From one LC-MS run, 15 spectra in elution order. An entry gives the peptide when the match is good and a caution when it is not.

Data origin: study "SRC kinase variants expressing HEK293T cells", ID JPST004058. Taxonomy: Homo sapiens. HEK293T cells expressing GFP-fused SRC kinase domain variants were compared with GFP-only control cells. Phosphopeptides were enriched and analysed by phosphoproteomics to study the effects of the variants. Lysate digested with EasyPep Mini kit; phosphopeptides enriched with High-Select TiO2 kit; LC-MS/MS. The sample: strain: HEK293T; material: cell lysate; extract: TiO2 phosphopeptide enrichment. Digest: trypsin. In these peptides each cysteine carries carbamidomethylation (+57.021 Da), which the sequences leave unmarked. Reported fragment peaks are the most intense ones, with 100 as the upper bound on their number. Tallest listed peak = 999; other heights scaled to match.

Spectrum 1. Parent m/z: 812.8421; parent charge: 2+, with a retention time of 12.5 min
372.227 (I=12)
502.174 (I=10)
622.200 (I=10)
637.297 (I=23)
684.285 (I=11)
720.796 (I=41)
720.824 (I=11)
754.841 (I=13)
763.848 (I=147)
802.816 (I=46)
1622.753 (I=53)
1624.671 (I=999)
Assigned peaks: 372.23 -> y3, 637.30 -> y11++, 720.80 -> y12++, 763.85 -> p-H3PO4++, 1624.67 -> p
First choice: SPS(+79.97)EAADEEKEPQK (50%); alternatively S(+79.97)PSEAADEEKEPQK (10%)
Observed mass: 1623.670 Da

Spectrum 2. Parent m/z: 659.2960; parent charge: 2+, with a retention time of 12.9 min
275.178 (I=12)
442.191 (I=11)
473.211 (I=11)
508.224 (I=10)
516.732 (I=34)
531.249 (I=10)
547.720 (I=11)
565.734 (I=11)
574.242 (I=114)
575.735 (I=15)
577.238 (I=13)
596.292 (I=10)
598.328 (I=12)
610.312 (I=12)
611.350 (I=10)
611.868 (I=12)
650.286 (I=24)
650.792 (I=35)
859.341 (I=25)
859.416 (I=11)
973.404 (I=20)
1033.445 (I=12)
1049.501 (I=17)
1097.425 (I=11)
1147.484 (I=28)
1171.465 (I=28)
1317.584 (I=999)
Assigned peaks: 473.21 -> y7++, 516.73 -> y8++, 1147.48 -> y9, 574.24 -> y9++, 859.34 -> b7, 1171.47 -> b10, 598.33 -> y5-NH3, 508.22 -> y8-NH3++, 565.73 -> y9-NH3++, 442.19 -> b5-H2O, 577.24 -> b10-H2O++, 610.31 -> p-H3PO4++, 650.29 -> p-H2O++, 650.79 -> p-NH3++, 1317.58 -> p
First choice: GIDSSY(+79.97)RPSQK (70%); alternatively GIDSS(+79.97)YRPSQK (20%); alternatively GIDS(+79.97)SYRPSQK (5%)
From protein: Integrator complex subunit 12 (INTS12, Q96CB8) | Location: 42-52 | Organism: Homo sapiens | Observed mass: 1316.577 Da

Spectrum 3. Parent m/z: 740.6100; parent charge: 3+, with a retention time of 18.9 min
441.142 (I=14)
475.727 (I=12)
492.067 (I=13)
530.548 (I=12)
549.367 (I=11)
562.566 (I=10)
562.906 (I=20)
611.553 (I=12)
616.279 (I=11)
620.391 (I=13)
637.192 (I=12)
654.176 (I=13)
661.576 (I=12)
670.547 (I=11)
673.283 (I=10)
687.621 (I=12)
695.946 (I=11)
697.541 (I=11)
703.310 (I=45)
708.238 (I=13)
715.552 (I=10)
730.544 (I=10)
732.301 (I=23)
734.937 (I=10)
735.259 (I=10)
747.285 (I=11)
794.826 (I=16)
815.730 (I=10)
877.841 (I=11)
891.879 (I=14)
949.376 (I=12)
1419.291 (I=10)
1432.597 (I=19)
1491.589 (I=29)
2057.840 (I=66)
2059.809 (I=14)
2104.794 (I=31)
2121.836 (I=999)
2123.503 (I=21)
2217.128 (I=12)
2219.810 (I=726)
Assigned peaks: 1432.60 -> y12, 734.94 -> p-NH3+++, 2219.81 -> p
First choice: (+42.01)-SNGY(+79.97)EDHM(+15.99)AEDCRGDIGR (50%); alternatively (+42.01)-S(+79.97)NGYEDHM(+15.99)AEDCRGDIGR (10%)
Observed mass: 2218.808 Da

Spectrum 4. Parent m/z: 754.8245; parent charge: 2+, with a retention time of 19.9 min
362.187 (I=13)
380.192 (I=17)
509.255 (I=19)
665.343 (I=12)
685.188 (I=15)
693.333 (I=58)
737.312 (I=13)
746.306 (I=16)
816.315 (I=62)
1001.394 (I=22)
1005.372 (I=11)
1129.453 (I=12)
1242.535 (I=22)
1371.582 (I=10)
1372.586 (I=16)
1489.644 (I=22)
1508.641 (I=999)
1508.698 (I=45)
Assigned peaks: 1001.39 -> y6, 1129.45 -> y7, 1242.54 -> y8, 1371.58 -> y9, 380.19 -> b3, 746.31 -> p-NH3++, 1508.64 -> p, 1372.59 -> y9 13C
First choice: HELQRFY(+79.97)S(+79.97)LR (90%)
Calculated mass: 1507.6374 Da | Share of listed intensity explained: 80% | Bonds covered: 4 of 9 | From protein: Sorting nexin-29 (SNX29, Q8TEQ0) | Location: 97-106 | Organism: Homo sapiens | Observed mass: 1507.634 Da | Order taken from the database: R5-R10

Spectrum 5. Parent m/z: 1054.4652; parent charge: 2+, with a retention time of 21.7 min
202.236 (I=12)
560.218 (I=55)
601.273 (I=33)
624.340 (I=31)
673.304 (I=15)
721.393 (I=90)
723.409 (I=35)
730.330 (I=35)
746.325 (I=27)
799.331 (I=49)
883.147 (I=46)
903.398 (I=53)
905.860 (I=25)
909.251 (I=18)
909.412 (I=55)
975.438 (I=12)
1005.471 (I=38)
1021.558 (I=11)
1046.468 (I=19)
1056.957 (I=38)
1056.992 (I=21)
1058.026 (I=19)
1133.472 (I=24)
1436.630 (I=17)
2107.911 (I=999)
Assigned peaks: 624.34 -> y6, 721.39 -> y7, 975.44 -> y9, 1046.47 -> y10, 903.40 -> y18++, 560.22 -> b6, 673.30 -> b7, 730.33 -> b8, 1133.47 -> b13, 799.33 -> b9-H2O, 1005.47 -> p-H3PO4++, 2107.91 -> p
First choice: AGSSPCLGSSSAASS(+79.97)PPPPASR (75%); alternatively AGSSPCLGSSSAAS(+79.97)SPPPPASR (15%)
From protein: Helicase SRCAP (SRCAP, Q6ZRS2) | Location: 260-281 | Organism: Homo sapiens | Observed mass: 2106.916 Da

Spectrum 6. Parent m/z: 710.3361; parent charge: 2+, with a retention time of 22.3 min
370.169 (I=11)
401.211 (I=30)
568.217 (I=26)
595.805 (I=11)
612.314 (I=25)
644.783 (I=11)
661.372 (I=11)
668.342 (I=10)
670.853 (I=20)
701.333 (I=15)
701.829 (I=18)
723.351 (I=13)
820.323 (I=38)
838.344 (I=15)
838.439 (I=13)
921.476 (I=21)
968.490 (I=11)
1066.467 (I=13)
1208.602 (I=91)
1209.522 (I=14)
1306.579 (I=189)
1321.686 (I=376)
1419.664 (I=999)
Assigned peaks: 401.21 -> y3, 568.22 -> y4, 838.34 -> y7, 1209.52 -> y12, 1306.58 -> y13, 612.31 -> y6-H3PO4, 1208.60 -> y13-H3PO4, 644.78 -> y13-H2O++, 921.48 -> b11-H3PO4, 701.33 -> p-H2O++, 701.83 -> p-NH3++, 1419.66 -> p, 370.17 -> internal-PGSGA
First choice: LPGSGAVQAAS(+79.97)PER (90%)
Calculated mass: 1418.6555 Da | Share of listed intensity explained: 74% | Bonds covered: 5 of 13 | From protein: Threonylcarbamoyl-AMP synthase (YRDC, Q86U90) | Location: 50-63 | Organism: Homo sapiens | Observed mass: 1418.658 Da | Order taken from the database: G3-V7, Q8-A10, P12-R14

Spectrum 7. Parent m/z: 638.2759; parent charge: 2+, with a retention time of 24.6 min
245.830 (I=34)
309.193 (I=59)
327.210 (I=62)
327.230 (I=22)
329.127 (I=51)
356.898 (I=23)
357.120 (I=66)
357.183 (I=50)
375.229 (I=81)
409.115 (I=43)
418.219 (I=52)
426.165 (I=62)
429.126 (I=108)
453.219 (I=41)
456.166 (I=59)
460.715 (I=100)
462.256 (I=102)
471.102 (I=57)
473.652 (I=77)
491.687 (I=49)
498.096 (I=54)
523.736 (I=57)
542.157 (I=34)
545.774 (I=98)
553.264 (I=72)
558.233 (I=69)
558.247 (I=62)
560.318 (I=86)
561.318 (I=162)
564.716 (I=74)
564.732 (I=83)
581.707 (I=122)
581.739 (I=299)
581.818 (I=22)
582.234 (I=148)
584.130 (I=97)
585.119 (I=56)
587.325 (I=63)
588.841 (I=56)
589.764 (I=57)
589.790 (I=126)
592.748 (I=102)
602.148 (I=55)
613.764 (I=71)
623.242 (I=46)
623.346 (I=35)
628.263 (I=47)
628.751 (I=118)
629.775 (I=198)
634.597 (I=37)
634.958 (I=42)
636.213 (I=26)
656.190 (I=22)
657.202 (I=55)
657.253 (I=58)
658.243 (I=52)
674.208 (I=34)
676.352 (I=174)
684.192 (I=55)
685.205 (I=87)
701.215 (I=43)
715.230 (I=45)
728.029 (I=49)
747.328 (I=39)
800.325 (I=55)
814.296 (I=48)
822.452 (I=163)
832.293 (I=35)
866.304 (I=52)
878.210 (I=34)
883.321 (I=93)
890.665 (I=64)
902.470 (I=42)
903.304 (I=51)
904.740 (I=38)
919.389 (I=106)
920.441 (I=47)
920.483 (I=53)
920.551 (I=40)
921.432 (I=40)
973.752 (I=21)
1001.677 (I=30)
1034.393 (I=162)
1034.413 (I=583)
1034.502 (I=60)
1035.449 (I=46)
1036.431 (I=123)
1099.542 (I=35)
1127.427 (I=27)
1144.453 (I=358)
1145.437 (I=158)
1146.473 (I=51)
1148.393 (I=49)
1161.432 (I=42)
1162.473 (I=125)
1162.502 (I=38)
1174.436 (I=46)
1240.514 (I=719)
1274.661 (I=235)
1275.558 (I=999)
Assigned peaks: 375.23 -> y3, 462.26 -> y4, 561.32 -> y5, 676.35 -> y6, 919.39 -> y7, 1034.41 -> y8, 1162.47 -> y9, 581.74 -> y9++, 357.18 -> b3, 715.23 -> b5, 814.30 -> b6, 1144.45 -> y9-H2O, 1145.44 -> y9-NH3, 883.32 -> b7-H2O, 629.78 -> p-NH3++, 1275.56 -> p, 602.15 -> internal-QDY(+79.97)D
First choice: IQDY(+79.97)DVSLDK (99%)
Calculated mass: 1274.5432 Da | Share of listed intensity explained: 38% | Bonds covered: 7 of 9 | From protein: Ubiquitin carboxyl-terminal hydrolase 7 (USP7, Q93009) | Location: 746-755 | Organism: Homo sapiens | Observed mass: 1274.537 Da | Order taken from the database: L8-K10

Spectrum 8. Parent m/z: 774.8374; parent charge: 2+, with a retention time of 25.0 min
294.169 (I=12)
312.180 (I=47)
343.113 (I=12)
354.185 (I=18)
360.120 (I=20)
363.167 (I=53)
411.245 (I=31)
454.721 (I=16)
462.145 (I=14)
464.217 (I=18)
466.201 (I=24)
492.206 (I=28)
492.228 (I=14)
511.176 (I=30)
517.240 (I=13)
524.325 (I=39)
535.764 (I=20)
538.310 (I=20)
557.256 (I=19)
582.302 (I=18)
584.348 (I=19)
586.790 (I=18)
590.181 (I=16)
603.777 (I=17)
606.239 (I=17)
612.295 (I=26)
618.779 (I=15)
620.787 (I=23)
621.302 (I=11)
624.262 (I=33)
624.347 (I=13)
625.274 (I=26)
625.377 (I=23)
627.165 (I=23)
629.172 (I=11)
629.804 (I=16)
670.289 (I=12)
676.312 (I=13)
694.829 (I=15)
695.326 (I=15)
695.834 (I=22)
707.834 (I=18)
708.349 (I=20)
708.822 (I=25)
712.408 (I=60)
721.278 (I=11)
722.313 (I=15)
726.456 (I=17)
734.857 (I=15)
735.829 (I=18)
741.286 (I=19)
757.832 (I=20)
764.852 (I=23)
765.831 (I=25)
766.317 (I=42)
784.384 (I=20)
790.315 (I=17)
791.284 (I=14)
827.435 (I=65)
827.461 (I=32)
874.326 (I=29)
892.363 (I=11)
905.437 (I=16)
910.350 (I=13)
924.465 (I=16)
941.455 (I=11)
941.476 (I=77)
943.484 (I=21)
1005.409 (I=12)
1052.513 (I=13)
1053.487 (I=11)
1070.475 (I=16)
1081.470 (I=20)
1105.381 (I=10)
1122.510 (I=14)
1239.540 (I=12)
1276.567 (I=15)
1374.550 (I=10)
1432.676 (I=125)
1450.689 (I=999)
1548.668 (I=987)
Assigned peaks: 312.18 -> y2, 411.25 -> y3, 524.33 -> y4, 625.38 -> y5, 712.41 -> y6, 827.44 -> y7, 941.48 -> y8, 535.76 -> y9++, 1374.55 -> b12, 294.17 -> y2-H2O, 1052.51 -> y9-H2O, 1053.49 -> y9-NH3, 590.18 -> b5-H2O, 624.26 -> b6-H3PO4, 1276.57 -> b12-H3PO4, 765.83 -> p-H2O++, 766.32 -> p-NH3++, 1548.67 -> p
First choice: (-17.03)-QVS(+79.97)TENDSTLVHR (75%); alternatively (-17.03)-QVST(+79.97)ENDSTLVHR (25%)
From protein: E3 ubiquitin-protein ligase MYCBP2 (MYCBP2, O75592) | Location: 1622-1634 | Organism: Homo sapiens | Observed mass: 1547.660 Da

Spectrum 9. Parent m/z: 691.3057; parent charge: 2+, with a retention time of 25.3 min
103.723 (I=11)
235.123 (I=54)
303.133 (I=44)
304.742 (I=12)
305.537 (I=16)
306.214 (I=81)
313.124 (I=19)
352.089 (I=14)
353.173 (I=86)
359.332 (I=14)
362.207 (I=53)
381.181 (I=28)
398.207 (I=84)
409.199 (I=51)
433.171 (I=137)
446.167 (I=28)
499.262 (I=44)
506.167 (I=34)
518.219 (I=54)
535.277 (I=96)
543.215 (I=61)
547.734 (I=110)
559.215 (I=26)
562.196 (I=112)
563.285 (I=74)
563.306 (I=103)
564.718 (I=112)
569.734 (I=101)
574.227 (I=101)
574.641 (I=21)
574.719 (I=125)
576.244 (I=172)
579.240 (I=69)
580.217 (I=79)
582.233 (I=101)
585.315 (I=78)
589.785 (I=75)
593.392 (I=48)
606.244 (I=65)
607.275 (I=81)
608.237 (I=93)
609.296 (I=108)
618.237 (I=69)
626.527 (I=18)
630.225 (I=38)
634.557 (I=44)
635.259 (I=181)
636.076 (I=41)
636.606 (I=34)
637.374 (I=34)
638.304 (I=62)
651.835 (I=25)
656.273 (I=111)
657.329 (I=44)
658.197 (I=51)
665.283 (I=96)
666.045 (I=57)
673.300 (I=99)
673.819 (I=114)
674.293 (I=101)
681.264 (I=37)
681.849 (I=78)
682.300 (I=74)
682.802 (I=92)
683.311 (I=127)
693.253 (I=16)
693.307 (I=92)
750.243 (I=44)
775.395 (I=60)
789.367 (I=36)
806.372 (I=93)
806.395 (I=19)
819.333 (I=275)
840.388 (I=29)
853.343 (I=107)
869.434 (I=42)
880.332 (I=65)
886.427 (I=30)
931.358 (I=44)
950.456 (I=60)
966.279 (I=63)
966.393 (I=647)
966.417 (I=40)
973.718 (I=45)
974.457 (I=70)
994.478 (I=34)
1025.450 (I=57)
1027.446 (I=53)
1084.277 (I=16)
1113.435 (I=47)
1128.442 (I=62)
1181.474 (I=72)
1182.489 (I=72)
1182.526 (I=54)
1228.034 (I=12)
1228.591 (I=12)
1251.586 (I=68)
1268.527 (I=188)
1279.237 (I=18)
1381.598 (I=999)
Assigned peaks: 576.24 -> y4, 819.33 -> y6, 966.39 -> y7, 547.73 -> y8++, 1268.53 -> y10, 563.29 -> b5, 806.37 -> b7, 559.22 -> y4-NH3, 398.21 -> b4-H2O, 974.46 -> b9-H2O, 682.30 -> p-H2O++, 303.13 -> internal-SSQ, 682.80 -> p-H2O++ 13C
First choice: LSSQFENSVY(+79.97)K (99%)
Calculated mass: 1380.5963 Da | Share of listed intensity explained: 24% | Bonds covered: 5 of 10 | From protein: MORC family CW-type zinc finger protein 3 (MORC3, Q14149) | Location: 559-569 | Organism: Homo sapiens | Observed mass: 1380.597 Da | Order taken from the database: E6-N7, S8-K11

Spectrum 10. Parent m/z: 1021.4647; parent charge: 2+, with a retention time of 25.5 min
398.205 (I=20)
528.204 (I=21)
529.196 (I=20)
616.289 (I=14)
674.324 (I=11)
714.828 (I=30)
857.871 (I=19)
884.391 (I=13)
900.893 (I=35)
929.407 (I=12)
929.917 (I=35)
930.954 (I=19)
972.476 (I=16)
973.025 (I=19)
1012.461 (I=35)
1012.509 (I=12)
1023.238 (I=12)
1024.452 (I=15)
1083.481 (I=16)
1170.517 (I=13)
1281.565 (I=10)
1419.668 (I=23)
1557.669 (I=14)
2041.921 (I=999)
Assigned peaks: 1083.48 -> y8, 1170.52 -> y9, 900.89 -> y16++, 929.41 -> y17++, 616.29 -> b7, 1281.57 -> y10-NH3, 972.48 -> p-H3PO4++, 1012.46 -> p-H2O++, 2041.92 -> p
First choice: AIGSASEGAQSSLQEVY(+79.97)HK (70%); alternatively AIGSASEGAQSS(+79.97)LQEVYHK (15%)
From protein: Proteasome subunit alpha type-5 (PSMA5, P28066) | Location: 169-187 | Organism: Homo sapiens | Observed mass: 2040.915 Da

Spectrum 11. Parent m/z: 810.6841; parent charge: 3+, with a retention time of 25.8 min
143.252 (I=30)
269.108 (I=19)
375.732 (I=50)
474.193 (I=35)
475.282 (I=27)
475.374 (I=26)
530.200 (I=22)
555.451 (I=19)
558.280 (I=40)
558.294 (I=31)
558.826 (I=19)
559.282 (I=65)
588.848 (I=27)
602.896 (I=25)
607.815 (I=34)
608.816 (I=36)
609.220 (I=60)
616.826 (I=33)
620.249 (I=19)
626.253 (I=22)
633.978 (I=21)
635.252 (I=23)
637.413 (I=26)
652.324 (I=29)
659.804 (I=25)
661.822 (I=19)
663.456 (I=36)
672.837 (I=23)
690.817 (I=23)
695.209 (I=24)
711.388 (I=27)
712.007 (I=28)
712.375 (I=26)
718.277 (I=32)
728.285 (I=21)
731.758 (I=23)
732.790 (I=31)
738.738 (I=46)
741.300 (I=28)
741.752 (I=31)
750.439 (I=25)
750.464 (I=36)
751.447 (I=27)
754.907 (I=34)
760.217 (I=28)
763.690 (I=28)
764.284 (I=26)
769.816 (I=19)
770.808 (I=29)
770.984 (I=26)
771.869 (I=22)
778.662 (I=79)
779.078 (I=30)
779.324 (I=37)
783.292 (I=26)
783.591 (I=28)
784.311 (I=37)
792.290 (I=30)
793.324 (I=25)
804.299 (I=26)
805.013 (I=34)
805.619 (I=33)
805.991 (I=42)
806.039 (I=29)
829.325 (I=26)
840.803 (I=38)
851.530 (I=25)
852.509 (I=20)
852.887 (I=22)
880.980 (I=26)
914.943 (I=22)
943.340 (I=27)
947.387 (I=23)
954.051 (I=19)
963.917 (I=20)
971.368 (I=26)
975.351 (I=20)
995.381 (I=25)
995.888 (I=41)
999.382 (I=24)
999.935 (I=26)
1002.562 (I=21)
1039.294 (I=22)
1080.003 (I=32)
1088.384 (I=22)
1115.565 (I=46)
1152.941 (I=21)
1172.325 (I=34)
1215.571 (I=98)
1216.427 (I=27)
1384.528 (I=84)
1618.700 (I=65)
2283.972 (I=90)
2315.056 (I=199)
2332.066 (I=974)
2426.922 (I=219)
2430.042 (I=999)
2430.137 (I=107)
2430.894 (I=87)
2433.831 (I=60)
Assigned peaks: 750.44 -> y7, 375.73 -> y7++, 1115.57 -> y10, 558.28 -> y10++, 607.82 -> y11++, 963.92 -> y17++, 1216.43 -> b11, 741.75 -> b13++, 840.80 -> b15++, 2283.97 -> b21, 558.83 -> y11-H3PO4++, 914.94 -> y17-H3PO4++, 1384.53 -> b13-H3PO4, 741.30 -> b14-H3PO4++, 805.01 -> p-NH3+++, 2430.04 -> p
First choice: SNSQSDSHDEEVS(+79.97)PTPPNPVVK (85%)
Calculated mass: 2429.0384 Da | Share of listed intensity explained: 28% | Bonds covered: 6 of 21 | From protein: cAMP-dependent protein kinase type I-beta regulatory subunit (PRKAR1B, P31321) | Location: 71-92 | Organism: Homo sapiens | Observed mass: 2429.030 Da | Order taken from the database: S1-S5, D6-E11, P14-T15, P16-V21

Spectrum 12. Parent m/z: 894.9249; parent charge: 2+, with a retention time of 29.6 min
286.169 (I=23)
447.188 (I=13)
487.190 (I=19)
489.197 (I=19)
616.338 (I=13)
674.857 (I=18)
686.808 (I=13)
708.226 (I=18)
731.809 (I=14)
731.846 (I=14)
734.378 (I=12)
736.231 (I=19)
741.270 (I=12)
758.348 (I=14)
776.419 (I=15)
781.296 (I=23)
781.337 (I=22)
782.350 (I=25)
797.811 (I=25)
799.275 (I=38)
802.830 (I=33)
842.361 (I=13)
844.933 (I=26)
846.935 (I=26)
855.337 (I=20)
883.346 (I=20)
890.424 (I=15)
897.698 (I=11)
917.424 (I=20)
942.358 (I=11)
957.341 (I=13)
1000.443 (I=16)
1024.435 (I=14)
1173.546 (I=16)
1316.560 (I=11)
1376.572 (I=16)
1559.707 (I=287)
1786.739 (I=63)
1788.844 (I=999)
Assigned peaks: 487.19 -> y3, 1559.71 -> y13, 1788.84 -> p
First choice: TKPPEGYDTVTLY(+79.97)PK (35%); alternatively TKPPEGY(+79.97)DTVTLYPK (20%)
Observed mass: 1787.835 Da

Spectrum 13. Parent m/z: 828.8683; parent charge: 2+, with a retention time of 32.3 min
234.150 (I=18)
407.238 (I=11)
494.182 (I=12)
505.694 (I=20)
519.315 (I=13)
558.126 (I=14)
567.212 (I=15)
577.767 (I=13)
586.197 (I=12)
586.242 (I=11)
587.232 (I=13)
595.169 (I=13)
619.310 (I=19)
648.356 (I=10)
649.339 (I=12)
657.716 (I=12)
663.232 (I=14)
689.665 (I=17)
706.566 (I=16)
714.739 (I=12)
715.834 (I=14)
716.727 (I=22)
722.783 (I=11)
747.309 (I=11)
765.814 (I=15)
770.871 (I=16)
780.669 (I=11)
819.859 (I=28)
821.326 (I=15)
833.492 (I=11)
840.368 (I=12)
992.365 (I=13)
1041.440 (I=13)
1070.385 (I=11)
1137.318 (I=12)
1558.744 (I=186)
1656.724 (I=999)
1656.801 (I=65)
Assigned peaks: 519.32 -> y5, 648.36 -> y6, 715.83 -> y14-H3PO4++, 840.37 -> b8-H3PO4, 992.37 -> b9-NH3, 747.31 -> b14-NH3++, 819.86 -> p-H2O++, 1656.72 -> p
First choice: KTGS(+79.97)Y(+79.97)GALAEITASK (60%); alternatively KT(+79.97)GSY(+79.97)GALAEITASK (25%); alternatively KT(+79.97)GS(+79.97)YGALAEITASK (5%)
From protein: Protein phosphatase 1 regulatory subunit 12A (PPP1R12A, O14974) | Location: 442-456 | Organism: Homo sapiens | Observed mass: 1655.722 Da

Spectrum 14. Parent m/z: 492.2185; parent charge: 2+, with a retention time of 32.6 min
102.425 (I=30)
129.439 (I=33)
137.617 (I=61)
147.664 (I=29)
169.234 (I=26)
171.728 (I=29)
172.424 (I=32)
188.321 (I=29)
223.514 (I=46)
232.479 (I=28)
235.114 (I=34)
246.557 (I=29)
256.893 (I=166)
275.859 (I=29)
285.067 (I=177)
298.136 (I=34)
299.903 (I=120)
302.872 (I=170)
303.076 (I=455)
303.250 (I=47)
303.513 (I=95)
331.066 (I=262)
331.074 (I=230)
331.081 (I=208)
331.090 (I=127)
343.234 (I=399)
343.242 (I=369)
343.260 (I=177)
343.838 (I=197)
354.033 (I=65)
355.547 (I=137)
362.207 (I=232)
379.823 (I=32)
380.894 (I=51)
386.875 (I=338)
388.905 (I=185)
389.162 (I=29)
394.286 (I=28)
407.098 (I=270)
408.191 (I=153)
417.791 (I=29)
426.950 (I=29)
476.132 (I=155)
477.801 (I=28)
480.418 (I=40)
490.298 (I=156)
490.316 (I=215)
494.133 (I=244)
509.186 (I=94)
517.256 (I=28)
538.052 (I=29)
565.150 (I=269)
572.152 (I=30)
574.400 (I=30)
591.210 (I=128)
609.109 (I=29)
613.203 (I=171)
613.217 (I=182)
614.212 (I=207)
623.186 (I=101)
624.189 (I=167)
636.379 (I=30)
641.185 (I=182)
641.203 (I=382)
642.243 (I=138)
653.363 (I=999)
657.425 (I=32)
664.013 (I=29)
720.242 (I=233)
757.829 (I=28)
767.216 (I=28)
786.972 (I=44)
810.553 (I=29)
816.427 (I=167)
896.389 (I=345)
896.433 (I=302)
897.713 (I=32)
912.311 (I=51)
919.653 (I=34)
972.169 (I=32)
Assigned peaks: 343.23 -> y3, 490.30 -> y4, 653.36 -> y5, 896.39 -> y6, 331.07 -> b2, 494.13 -> b3, 641.20 -> b4, 623.19 -> b4-H2O, 720.24 -> b5-H2O, 303.08 -> a2, 613.20 -> a4, 408.19 -> internal-YFP
First choice: SY(+79.97)YFPVK (90%)
Calculated mass: 982.4201 Da | Share of listed intensity explained: 37% | Bonds covered: 4 of 6 | From protein: Splicing factor 3B subunit 3 (SF3B3, Q15393) | Location: 1165-1171 | Organism: Homo sapiens | Observed mass: 982.422 Da | Order taken from the database: P5-K7

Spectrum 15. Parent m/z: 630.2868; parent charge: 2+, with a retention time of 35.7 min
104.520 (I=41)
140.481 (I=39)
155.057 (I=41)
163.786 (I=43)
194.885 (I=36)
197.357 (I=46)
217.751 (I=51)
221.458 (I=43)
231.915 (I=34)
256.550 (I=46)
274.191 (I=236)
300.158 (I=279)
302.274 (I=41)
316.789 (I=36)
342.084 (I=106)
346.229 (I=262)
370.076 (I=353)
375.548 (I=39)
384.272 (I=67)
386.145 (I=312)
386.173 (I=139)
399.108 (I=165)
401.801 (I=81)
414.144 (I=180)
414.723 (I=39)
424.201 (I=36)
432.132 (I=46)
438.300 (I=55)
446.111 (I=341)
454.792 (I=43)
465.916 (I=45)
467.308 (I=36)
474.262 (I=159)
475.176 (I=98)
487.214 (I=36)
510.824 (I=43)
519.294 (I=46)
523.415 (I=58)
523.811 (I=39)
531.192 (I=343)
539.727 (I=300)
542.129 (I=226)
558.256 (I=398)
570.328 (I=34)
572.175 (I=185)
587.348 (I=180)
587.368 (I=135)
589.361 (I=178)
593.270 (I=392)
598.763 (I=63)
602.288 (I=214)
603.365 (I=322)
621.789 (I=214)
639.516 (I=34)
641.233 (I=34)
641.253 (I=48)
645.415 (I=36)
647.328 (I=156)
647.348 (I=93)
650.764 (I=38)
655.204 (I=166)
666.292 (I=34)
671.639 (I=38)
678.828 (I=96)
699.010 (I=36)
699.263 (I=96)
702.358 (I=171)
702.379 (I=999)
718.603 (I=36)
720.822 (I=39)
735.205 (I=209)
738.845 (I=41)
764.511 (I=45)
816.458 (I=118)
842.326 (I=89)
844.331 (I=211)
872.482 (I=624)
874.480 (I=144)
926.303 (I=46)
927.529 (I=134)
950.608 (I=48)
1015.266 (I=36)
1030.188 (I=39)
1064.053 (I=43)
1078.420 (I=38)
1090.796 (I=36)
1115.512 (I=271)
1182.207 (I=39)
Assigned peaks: 274.19 -> y2, 474.26 -> y4, 587.35 -> y5, 702.38 -> y6, 872.48 -> y8, 1115.51 -> y9, 558.26 -> y9++, 570.33 -> y5-NH3, 593.27 -> y10-NH3++, 370.08 -> b3-H2O, 655.20 -> b6-H2O, 414.14 -> internal-Y(+79.97)GL
First choice: GSY(+79.97)GLDLEAVR (99%)
Calculated mass: 1258.5595 Da | Share of listed intensity explained: 35% | Bonds covered: 6 of 10 | From protein: Phosphatidylinositol 3,4,5-trisphosphate 5-phosphatase 2 (INPPL1, O15357) | Location: 188-198 | Organism: Homo sapiens | Observed mass: 1258.559 Da | Order taken from the database: G1-S2, G4-L5, E8-A9, V10-R11